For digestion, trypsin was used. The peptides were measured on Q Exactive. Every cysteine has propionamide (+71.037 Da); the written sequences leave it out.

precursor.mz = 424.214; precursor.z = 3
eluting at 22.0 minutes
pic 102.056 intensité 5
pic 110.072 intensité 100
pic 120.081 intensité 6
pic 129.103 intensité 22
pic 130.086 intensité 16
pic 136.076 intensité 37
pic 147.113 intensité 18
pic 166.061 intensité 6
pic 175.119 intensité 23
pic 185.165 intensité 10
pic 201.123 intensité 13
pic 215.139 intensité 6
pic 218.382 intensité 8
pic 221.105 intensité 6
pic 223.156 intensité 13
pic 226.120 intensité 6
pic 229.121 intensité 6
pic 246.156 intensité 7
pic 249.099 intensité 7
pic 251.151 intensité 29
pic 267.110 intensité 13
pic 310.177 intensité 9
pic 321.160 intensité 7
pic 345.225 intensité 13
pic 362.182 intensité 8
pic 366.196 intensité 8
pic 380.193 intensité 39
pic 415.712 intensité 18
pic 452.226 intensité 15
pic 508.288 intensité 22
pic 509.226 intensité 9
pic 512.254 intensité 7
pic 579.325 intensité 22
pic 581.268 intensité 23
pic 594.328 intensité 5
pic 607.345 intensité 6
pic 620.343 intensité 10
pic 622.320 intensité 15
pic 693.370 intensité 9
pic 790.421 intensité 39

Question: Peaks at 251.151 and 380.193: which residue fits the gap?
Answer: The two peaks differ by 129.042; this matches glutamate (E), residue mass 129.043.

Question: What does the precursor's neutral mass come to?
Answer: 1269.620 Da. Working: subtract the proton mass 1.00728 from the m/z, then multiply by 3.

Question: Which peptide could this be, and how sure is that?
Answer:
1. HLEELHAMYK (0.99)

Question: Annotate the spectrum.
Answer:
mz,ion
110.072,imm(H)
380.193,b3
136.076,imm(Y)
251.151,b2
129.103,y1-H2O
415.712,b7^2
147.113,y1
130.086,y1-NH3
622.320,b5
223.156,a2
310.177,y2
362.182,b3-H2O
512.254,y4
594.328,a5
102.056,imm(E)
Apparently also in the isolation window: LHSQDIAYVAR (3+), giving y1 175.119, y2 246.156, y3 345.225, y4 508.288, y5 579.325, b5 581.268